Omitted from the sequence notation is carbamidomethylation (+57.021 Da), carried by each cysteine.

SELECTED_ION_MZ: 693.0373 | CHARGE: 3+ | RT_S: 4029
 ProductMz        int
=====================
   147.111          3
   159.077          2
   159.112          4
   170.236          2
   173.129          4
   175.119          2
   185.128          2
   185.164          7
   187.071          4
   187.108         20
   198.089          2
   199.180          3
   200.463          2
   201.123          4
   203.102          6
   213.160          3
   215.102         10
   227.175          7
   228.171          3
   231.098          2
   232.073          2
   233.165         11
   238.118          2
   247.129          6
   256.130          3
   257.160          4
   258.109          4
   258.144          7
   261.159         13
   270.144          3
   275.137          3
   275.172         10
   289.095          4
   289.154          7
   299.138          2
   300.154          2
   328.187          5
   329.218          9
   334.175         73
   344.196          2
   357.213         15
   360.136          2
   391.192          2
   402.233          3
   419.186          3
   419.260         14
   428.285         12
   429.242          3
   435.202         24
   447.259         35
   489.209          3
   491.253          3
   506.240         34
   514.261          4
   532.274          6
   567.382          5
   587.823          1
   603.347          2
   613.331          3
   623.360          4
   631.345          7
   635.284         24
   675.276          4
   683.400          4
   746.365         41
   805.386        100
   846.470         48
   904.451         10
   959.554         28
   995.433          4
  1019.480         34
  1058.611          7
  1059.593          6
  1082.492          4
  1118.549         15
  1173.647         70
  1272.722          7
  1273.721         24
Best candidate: VKVTPGTYLVDVLGEACQK
Certainty: 98%
Modifications: only the fixed ones; Formula: C92H153N23O29S; Calculated mass: 2076.0925 Da; Bonds covered: 13 of 18; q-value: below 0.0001; From protein: TUG ubiquitin-like domain-containing protein (SMACR_04581, A0A8S9A758); Location: 17-35; Organism: Sordaria macrospora
Fragment matches: y1 at 147.111, y2 at 275.172, y3 at 435.202, y4 at 506.240, y5 at 635.284, y7 at 805.386, y8 at 904.451, y9 at 1019.480, y10 at 1118.549, b2 at 228.171, b4 at 428.285, b7 at 683.400, b8 at 846.470, b9 at 959.554, b10 at 1058.611, b11 at 1173.647, b12 at 1272.722, y2-H2O at 257.160, y2-NH3 at 258.144, y4-NH3 at 489.209, y6-NH3 at 675.276, internal GT at 159.077, internal VT-CO at 173.129, internal LV-CO at 185.164, internal GE at 187.071, internal VD-CO at 187.108, internal VT at 201.123, internal LV at 213.160, internal VD at 215.102, internal AC at 232.073, internal TPG-H2O at 238.118, internal TPG at 256.130, internal GEA at 258.109, internal CQ at 289.095, internal LGE at 300.154, internal LVD at 328.187, internal KVT at 329.218, internal ACQ at 360.136, internal YLVD at 491.253, internal PGTYL at 532.274, internal PGTYLV at 631.345

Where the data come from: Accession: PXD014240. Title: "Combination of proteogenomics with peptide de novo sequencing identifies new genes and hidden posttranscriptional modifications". Sample origin: Sordaria macrospora. Experimental condition: strain: R19027 (wild type); genotype: wild type; genome: PRJNA391581; material: mycelium; time: 7 days; medium: BMM liquid medium; method: trypsin digestion, pH 8. The sample was digested using trypsin.